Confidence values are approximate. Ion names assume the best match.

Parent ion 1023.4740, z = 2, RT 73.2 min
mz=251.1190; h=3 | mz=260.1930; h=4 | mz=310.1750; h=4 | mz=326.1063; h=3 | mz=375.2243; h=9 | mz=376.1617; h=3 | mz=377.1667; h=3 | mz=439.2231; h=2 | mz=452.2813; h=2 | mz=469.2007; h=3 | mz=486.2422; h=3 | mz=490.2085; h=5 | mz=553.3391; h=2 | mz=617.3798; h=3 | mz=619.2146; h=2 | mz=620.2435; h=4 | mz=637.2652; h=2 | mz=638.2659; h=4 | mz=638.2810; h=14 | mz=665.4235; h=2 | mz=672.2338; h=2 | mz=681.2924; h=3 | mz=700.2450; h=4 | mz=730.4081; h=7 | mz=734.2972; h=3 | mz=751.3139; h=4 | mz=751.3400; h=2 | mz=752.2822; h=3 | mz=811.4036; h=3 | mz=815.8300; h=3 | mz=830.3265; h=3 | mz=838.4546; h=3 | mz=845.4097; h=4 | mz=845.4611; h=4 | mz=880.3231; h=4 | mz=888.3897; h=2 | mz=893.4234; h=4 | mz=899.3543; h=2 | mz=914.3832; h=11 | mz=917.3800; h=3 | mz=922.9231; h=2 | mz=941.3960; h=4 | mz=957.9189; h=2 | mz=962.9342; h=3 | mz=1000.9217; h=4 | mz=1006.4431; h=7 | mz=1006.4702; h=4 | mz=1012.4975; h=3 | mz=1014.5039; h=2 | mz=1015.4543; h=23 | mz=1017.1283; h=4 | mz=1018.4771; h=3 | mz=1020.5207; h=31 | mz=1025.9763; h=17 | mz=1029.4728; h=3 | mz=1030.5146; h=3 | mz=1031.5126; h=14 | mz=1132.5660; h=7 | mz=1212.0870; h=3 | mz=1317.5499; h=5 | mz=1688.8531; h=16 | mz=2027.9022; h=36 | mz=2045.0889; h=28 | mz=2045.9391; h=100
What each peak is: 2045.94 precursor; 1031.51 y8; 914.38 b7; 375.22 y3; 730.41 y6; 1132.57 y9; 490.21 b4; 260.19 y2; 620.24 b5-NH3; 751.31 b6; 376.16 b3; 734.30 b6-NH3; 637.27 b5; 1014.50 y8-NH3
Leading candidate: NFNNFNYTWDNQIDLK (almost certain)
Mods: none | Molecular formula: C93H128N24O29 | Monoisotopic mass: 2044.9279 Da | Explained intensity: 36% | Protein match: TonB-linked outer membrane protein, SusC/RagA family (SAMN05444388_10710, A0A1M5QGJ0) | Order not shown by the fragments: N1-N3, W9-D10, N11-I13, L15-K16

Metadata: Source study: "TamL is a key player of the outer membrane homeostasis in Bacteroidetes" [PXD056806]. The sample originates from Flavobacterium johnsoniae. The sample: medium: CYE medium. The digest was prepared with trypsin. Data acquired on timsTOF Pro.